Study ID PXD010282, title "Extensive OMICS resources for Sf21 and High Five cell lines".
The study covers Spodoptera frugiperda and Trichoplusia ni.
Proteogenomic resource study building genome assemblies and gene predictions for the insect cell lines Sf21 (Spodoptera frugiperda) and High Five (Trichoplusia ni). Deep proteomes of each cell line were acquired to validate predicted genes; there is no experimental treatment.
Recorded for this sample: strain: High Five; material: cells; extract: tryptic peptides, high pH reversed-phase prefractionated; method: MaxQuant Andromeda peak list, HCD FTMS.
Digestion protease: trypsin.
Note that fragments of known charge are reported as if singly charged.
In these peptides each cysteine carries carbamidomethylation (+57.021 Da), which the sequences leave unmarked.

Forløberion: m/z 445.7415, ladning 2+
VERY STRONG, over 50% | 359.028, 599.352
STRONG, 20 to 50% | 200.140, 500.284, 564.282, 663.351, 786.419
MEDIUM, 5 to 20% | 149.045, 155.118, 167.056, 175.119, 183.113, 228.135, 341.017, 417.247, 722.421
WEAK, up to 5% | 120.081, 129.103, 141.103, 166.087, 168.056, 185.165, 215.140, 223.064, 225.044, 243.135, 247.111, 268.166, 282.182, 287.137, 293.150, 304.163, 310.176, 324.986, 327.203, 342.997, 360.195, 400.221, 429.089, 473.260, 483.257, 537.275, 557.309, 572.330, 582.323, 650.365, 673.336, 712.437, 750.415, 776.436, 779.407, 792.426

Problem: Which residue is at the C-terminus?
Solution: R, that is, arginine.

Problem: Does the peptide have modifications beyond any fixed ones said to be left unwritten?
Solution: Yes; oxidation on M4.

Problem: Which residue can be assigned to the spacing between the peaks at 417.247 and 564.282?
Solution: The gap equals 147.035 and corresponds to methionine (M) with oxidation, which has a residue mass of 147.035.

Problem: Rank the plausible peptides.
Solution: NLVM(+15.99)LER
Probability correct: 0.99

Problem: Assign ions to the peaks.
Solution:
175.119 → y1
200.140 → a2
228.135 → b2
287.137 → y2-NH3
304.163 → y2
310.176 → b3-NH3
327.203 → b3
360.195 → int LVM(+15.99)
400.221 → y3-NH3
417.247 → y3
500.284 → y4-CH4SO
564.282 → y4
599.352 → y5-CH4SO
663.351 → y5
712.437 → y6-CH4SO
776.436 → y6

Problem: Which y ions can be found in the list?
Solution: y1, y2, y3, y4, y5 and y6.

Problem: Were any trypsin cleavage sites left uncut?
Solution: Missed sites: 0.